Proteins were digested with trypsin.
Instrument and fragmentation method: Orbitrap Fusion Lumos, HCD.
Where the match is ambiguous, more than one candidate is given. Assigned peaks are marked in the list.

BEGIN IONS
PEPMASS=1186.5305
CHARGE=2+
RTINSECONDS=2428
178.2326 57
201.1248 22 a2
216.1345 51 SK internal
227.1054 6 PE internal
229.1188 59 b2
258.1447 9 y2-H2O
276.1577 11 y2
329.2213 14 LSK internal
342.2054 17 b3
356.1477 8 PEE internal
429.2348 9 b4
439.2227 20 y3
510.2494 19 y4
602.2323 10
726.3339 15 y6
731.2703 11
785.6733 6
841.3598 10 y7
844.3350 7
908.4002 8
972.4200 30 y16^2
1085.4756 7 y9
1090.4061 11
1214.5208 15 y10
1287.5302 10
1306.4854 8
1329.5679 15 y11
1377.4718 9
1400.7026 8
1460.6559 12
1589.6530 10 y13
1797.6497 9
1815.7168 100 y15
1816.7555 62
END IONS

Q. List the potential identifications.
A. VELSKPEEMDELMDSEAYEK
Confidence in the match: 99%

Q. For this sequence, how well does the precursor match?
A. Calculation gives m/z 1186.5296, hence an error of +0.7 ppm.

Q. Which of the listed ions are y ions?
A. y2, y3, y4, y6, y7, y9, y10, y11, y13, y15 and y16.

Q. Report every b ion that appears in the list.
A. b2, b3 and b4.

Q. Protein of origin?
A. Uncharacterized protein (I4F81_004963, A0ACC3BXF7, Pyropia yezoensis), residues 148 to 167.